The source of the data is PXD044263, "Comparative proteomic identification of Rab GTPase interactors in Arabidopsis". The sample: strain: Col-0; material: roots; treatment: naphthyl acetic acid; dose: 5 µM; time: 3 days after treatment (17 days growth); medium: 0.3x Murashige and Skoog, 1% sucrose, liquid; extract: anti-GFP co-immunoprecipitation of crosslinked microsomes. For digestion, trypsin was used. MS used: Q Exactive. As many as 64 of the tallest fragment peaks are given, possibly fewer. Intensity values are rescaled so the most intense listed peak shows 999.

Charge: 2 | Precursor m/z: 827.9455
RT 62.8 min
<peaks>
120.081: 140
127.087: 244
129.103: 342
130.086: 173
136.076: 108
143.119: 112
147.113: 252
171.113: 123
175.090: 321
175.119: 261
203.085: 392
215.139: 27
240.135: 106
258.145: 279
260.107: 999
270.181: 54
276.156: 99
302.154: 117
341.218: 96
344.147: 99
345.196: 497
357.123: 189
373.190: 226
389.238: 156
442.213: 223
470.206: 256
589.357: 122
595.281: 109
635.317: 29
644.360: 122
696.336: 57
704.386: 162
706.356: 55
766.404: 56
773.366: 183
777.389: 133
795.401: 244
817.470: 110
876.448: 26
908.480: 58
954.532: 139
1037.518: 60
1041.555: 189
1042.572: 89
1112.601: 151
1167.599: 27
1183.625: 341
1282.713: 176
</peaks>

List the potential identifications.
AMGLVAASHLDTVLEK (0.99)

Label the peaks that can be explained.
y1 at 147.113; y2 at 276.156; y3 at 389.238; y5 at 589.357; y6 at 704.386; y7 at 817.470; y8 at 954.532; y9 at 1041.555; y10 at 1112.601; y11 at 1183.625; y12 at 1282.713; b2 at 203.085; b3 at 260.107; b4 at 373.190; b12 at 1167.599; y1-H2O at 129.103; y1-NH3 at 130.086; y2-H2O at 258.145; a2 at 175.090; a4 at 345.196; internal GL-CO at 143.119; internal GL at 171.113; internal GLV at 270.181; internal MGL at 302.154; internal GLVA at 341.218

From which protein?
Protein SHOOT GRAVITROPISM 6 (SGR6, F4IP13), residues 711 to 726 (other genes whose proteins hold it: 2).

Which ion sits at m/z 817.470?
At m/z 817.470: y7, corresponding to the last 7 residues (LDTVLEK), charge 1+.

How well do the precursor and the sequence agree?
Using the theoretical m/z of 827.9453, one obtains an error of +0.3 ppm.

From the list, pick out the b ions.
b2, b3, b4 and b12.